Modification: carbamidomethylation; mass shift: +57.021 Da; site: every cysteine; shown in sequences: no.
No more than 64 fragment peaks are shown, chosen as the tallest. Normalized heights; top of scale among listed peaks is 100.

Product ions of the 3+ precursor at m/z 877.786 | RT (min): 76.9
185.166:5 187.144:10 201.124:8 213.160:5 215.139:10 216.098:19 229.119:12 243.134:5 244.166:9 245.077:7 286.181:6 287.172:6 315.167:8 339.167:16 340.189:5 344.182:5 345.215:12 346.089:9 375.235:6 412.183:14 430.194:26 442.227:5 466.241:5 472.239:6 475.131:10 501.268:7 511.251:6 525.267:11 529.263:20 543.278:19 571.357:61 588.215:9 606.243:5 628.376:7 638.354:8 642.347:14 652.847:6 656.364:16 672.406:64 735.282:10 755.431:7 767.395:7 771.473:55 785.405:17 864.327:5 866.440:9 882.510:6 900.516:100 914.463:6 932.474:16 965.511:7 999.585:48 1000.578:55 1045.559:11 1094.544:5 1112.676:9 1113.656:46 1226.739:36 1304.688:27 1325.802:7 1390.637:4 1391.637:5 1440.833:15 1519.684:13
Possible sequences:
- TLEQALEFIDDDELVEVTPVSIR [confident, 99%]
Modifications: none
Formula: C116H187N27O42
Theoretical neutral mass: 2630.3327 Da
Explained intensity: 59%
Cleavages seen: 16 of 22
Protein: Large ribosomal subunit assembly factor BipA (typA, A0A6L9JPV0)
Residues: 570-592
Taxon: Photorhabdus laumondii
Stretches of unproven order: T1-L2, P19-V20, S21-R23
Interpreted peaks: y3 at 375.235 | y5 at 571.357 | y5(2+) at 286.181 | y6 at 672.406 | y7 at 771.473 | y8 at 900.516 | y9 at 999.585 | y10 at 1112.676 | b2 at 215.139 | b3 at 344.182 | b4 at 472.239 | b5 at 543.278 | b6 at 656.364 | b7 at 785.405 | b8 at 932.474 | b9 at 1045.559 | b12 at 1390.637 | b13 at 1519.684 | y8-H2O at 882.510 | b5-H2O at 525.267 | b6-H2O at 638.354 | b7-H2O at 767.395 | b8-H2O at 914.463 | a2 at 187.144 | a6 at 628.376 | int. LV-CO at 185.166 | int. VT at 201.124 | int. LV at 213.160 | int. ID at 229.119 | int. LE at 243.134 | int. DE at 245.077 | int. DDD at 346.089 | int. LEQA at 442.227 | int. DDDE at 475.131 | b12 iso1 at 1391.637
Likely also present: SGAVDVIIVDSVAALTPK [z=2] - b3 at 216.098 | y2 at 244.166 | b4 at 315.167 | y3 at 345.215 | b5 at 430.194 | b6 at 529.263 | b7 at 642.347 | b8 at 755.431 | y10 at 1000.578 | y11 at 1113.656 | y12 at 1226.739 | y13 at 1325.802 | y14 at 1440.833

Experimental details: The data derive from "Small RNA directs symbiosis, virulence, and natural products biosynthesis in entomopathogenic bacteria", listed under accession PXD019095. The sample was obtained from Photorhabdus laumondii. The peptides come from proteins digested with trypsin. Acquired on Q Exactive.